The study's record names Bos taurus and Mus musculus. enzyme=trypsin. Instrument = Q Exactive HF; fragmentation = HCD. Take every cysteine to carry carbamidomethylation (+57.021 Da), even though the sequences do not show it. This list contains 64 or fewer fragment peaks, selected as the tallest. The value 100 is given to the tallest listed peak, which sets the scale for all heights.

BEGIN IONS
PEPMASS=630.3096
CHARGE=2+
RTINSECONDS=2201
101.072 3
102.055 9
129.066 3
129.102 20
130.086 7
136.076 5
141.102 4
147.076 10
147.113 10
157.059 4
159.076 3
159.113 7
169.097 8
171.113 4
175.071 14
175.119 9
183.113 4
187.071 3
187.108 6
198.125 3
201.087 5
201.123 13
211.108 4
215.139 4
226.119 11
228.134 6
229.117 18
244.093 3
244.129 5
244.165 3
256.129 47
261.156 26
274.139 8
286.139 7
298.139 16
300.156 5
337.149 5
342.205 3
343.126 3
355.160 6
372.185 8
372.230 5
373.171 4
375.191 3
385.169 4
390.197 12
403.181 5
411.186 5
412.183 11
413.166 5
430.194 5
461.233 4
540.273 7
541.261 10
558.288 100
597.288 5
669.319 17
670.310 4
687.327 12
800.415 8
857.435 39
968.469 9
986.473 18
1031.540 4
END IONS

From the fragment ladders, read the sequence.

The neutral mass of the precursor (m/z 630.3096, 2+) is 1258.605 Da.

y series, C-terminal end first, starting from the mass of water plus a proton (19.018):
y1 147.113: +128.095 = K
y2 261.156: +114.043 = N
y3 390.197: +129.041 = E
y4 461.233: +71.036 = A
y5 558.288: +97.055 = P
y6 687.327: +129.039 = E
y7 800.415: +113.088 = L/I
y8 857.435: +57.020 = G
y9 986.473: +129.038 = E
Going from the last y ion to the whole peptide (MH+): 273.14 = a stretch that the mass alone does not identify

b ladder from the N-terminus, baseline proton = 1.007:
b2 175.071: +174.064 = tentatively S + S
b3 274.139: +99.068 = V
b4 403.181: +129.042 = E

That gives <174.064>VEGLEPAENK; these steps do not settle the rest. I and L are not distinguished.

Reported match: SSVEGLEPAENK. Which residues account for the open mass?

174.064 Da is SS, whose residues add up to 174.064.
Total: 1258.604 Da calculated, 1258.605 Da from the precursor.

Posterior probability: 99%
Peak assignments: 102.055 (imm(E)), 129.102 (y1-H2O), 130.086 (y1-NH3), 141.102 (int PA-CO), 147.076 (a2), 147.113 (y1), 157.059 (b2-H2O), 159.076 (int EG-CO), 159.113 (int SV-CO), 169.097 (int PA), 171.113 (int GL), 175.071 (b2), 187.071 (int EG), 187.108 (int SV), 201.087 (int AE), 201.123 (int VE-CO), 211.108 (int VE-H2O), 229.117 (int VE), 244.093 (int EN), 244.129 (y2-NH3), 256.129 (b3-H2O), 261.156 (y2), 274.139 (b3), 286.139 (int VEG), 298.139 (int EPA), 300.156 (int EGL), 372.185 (y3-H2O), 373.171 (y3-NH3), 385.169 (b4-H2O), 390.197 (y3), 403.181 (b4), 412.183 (int PAEN), 461.233 (y4), 540.273 (y5-H2O), 541.261 (y5-NH3), 558.288 (y5), 669.319 (y6-H2O), 670.310 (y6-NH3), 687.327 (y6), 800.415 (y7), 857.435 (y8), 968.469 (y9-H2O), 986.473 (y9)